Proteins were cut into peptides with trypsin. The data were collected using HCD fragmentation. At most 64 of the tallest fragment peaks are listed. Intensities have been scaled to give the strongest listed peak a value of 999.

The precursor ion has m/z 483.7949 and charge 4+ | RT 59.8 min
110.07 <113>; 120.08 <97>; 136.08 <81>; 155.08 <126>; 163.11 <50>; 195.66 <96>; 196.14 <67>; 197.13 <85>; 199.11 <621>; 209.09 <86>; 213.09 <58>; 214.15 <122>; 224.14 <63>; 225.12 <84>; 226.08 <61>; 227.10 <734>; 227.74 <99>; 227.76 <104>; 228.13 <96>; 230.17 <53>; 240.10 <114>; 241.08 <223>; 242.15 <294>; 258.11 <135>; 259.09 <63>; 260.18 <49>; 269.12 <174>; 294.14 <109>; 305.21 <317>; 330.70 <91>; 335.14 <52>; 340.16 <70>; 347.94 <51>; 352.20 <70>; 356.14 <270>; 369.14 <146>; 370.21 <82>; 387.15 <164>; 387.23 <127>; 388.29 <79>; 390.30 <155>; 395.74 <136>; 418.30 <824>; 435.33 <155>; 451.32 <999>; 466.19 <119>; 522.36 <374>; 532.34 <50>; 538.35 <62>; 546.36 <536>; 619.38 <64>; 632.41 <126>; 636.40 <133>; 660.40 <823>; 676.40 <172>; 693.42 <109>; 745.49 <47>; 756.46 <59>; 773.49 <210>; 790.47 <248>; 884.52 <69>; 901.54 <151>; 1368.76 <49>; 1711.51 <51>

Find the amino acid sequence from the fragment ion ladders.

The neutral mass is 1931.150 Da for the 4+ precursor at m/z 483.7949.

Reading the y ions from the C-terminus, with water plus a proton (19.018) as the start:
y1 451.32: +432.30 = K(+304.21)
y2 522.36: +71.04 = A
y3 636.40: +114.04 = N
y4 693.42: +57.02 = G
y5 790.47: +97.05 = P
Spacing between the final y ion and MH+: 1141.69 = an unread stretch

b series read N-terminus first; origin at a proton (1.007):
b1 418.30: +417.29 = L/I with the terminal +304.21
b2 546.36: +128.06 = Q
b3 660.40: +114.04 = N
b4 773.49: +113.09 = L/I
b5 901.54: +128.05 = Q

b 901.54 plus y 790.47 differs from the neutral mass plus two protons by 241.16 = possibly L/I + Q (order not shown)

These singly charged ions give only part of the sequence: [TMTpro]-LQNLQ<gap 241.16>PGNAK[TMTpro]. L is written for L/I.

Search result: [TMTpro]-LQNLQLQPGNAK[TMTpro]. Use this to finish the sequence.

241.16: LQ, 241.143 by calculation
Its calculated mass is 1931.145 Da, and the precursor gives 1931.150.

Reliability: confident, 99%
Assigned peaks: 155.08 = internal-PG | 214.15 = internal-LQ-CO | 228.13 = internal-NL | 242.15 = internal-LQ | 269.12 = internal-PGN | 305.21 = whole tag | 340.16 = internal-PGNA | 370.21 = internal-QLQ | 387.23 = y5-NH3 2+ | 390.30 = a1 | 395.74 = y5 2+ | 418.30 = b1 | 451.32 = y1 | 522.36 = y2 | 546.36 = b2 | 619.38 = y3-NH3 | 632.41 = a3 | 636.40 = y3 | 660.40 = b3 | 676.40 = y4-NH3 | 693.42 = y4 | 745.49 = a4 | 756.46 = b4-NH3 | 773.49 = b4 | 790.47 = y5 | 884.52 = b5-NH3 | 901.54 = b5